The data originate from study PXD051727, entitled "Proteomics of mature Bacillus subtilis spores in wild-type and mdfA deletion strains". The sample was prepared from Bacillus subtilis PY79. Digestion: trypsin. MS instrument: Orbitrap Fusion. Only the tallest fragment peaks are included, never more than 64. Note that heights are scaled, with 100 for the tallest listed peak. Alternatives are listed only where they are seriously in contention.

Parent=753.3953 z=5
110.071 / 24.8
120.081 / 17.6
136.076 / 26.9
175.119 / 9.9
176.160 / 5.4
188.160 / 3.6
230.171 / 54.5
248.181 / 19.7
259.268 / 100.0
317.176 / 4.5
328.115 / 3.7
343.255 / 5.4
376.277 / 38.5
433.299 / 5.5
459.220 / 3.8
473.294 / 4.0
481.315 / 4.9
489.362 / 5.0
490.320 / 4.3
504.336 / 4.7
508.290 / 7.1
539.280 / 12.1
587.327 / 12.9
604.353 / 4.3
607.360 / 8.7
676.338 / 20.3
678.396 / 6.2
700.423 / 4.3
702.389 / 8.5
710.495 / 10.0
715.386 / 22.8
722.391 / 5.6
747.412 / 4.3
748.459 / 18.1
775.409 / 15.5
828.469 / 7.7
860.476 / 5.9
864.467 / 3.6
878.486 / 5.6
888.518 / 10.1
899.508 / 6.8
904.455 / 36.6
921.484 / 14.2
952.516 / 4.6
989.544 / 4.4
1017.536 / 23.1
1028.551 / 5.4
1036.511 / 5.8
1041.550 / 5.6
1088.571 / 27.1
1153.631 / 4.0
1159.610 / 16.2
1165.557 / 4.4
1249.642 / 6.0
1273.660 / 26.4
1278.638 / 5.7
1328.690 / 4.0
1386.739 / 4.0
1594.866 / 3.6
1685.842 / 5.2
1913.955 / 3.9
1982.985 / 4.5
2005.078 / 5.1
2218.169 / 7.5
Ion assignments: 175.119 [y1], 508.290 [y4], 607.360 [y5], 678.396 [y6], 864.467 [y8], 921.484 [y9], 1036.511 [y10], 1165.557 [y11], 1278.638 [y12], 2218.169 [y19], 539.280 [b3], 676.338 [b4], 775.409 [b5], 904.455 [b6], 1017.536 [b7], 1088.571 [b8], 1159.610 [b9], 1273.660 [b10], 1386.739 [b11], 722.391 [b12 2+], 1328.690 [y24-H2O 2+], 747.412 [a5], 989.544 [a7], 328.115 [internal PDD], 110.071 [imm(H)], 136.076 [imm(Y)], 230.171 [tag ion]
Candidate: [TMT6plex]-DGHHVELAANIGTPDDVK[TMT6plex]GVLEN[Deamidated]GGEAVGLYR with an M+1 precursor
Probability: 0.90
Modified residues: a TMT 6/10/11-plex tag on the N-terminus, a TMT 6/10/11-plex tag on K18 and deamidation on N23
Elemental formula: C158[13C]8H263N43[15N]2O54
Monoisotopic mass: 3760.9426 Da
Explained intensity: 49%
Measured neutral mass: 3761.940 Da (M+1 peak)
Order taken from the database: D1-H3, P14-V20, G25-E26, G29-Y31